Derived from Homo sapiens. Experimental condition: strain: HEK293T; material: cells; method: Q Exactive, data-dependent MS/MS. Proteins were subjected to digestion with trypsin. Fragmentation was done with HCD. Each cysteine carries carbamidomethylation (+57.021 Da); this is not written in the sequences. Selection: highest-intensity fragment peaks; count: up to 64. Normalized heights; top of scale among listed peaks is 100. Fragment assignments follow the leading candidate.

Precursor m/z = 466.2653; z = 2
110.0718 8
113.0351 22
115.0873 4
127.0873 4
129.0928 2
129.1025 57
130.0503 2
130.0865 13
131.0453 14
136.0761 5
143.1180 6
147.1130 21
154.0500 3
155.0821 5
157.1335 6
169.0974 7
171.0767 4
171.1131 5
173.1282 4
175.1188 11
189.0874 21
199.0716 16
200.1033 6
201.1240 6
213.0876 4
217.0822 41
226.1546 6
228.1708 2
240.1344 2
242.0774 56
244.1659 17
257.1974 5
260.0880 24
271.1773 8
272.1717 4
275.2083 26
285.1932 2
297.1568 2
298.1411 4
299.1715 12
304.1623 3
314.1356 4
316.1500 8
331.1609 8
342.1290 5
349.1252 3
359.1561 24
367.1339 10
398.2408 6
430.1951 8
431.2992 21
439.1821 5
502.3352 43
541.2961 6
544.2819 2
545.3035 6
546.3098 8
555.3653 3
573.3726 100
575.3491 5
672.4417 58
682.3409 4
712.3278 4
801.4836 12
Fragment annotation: {"y1": 147.1130, "y2": 275.2083, "y4": 431.2992, "y5": 502.3352, "y6": 573.3726, "y7": 672.4417, "y8": 801.4836, "b1": 131.0453, "b2": 260.0880, "b3": 359.1561, "b4": 430.1951, "y1-H2O": 129.1025, "y1-NH3": 130.0865, "y2-H2O": 257.1974, "b2-H2O": 242.0774, "a3": 331.1609, "int(VA-CO)": 143.1180, "int(VA)": 171.1131, "int(AAG)": 200.1033, "int(VK)": 228.1708, "int(GVK)": 285.1932, "int(VAAG)": 299.1715}
Hits:
1) [Carbamyl]-SEVAAGVKK (0.99)
PTMs: carbamylation on the N-terminus | Molecular formula: C39H70N12O14 | Calculated monoisotopic mass: 930.5134 Da | Precursor mass error: +2.8 ppm | Cleavages seen: 7 of 8 | Observed mass: 930.516 Da